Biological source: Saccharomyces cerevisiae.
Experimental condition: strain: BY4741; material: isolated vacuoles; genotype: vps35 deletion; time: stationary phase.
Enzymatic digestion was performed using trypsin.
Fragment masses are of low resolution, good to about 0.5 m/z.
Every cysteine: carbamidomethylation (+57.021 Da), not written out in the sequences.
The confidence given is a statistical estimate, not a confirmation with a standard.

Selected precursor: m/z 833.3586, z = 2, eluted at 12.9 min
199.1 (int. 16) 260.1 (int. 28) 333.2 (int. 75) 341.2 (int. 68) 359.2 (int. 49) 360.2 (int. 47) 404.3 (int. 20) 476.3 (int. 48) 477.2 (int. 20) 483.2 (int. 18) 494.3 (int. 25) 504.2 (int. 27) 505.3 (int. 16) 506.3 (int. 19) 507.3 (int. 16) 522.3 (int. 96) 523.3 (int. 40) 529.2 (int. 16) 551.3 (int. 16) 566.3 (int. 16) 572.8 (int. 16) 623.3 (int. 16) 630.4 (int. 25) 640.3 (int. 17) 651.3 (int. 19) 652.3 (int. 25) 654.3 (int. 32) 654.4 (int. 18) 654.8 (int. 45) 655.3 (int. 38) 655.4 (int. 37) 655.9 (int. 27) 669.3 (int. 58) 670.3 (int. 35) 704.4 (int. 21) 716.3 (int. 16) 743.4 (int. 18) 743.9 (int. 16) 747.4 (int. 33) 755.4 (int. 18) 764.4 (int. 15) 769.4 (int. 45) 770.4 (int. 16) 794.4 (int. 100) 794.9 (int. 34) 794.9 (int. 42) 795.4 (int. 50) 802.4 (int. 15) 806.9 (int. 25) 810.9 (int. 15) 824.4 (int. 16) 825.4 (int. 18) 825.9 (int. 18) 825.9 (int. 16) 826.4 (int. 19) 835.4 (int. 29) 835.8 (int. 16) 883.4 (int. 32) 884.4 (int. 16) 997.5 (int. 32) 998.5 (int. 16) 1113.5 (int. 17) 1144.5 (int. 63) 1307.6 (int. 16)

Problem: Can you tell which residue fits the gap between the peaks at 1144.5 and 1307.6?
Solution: Spacing 163.1 -> tyrosine (Y), residue mass 163.1.

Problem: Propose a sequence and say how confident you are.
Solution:
1. GDSVYFNNDSYASAR: very high

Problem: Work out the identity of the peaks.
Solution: 333.2 y3, 404.3 y4, 654.3 y6, 769.4 y7, 883.4 y8, 997.5 y9, 1144.5 y10, 572.8 y10²⁺, 1307.6 y11, 747.4 y13²⁺, 260.1 b3, 359.2 b4, 522.3 b5, 669.3 b6, 341.2 b4-H2O, 504.2 b5-H2O, 651.3 b6-H2O, 652.3 b6-NH3, 494.3 a5, 755.4 a7, 824.4 parent-H2O²⁺, 523.3 b5 13C, 770.4 y7 13C, 884.4 y8 13C, 998.5 y9 13C

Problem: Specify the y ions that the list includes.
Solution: y3, y4, y6, y7, y8, y9, y10, y11 and y13.

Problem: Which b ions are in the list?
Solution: b3, b4, b5 and b6.

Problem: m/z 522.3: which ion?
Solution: The peak at m/z 522.3 is the ion b5, which here means the first 5 residues (GDSVY), charge 1+.

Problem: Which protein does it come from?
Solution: Histone deacetylase HDA1 (HDA1, P53973), residues 161 to 175.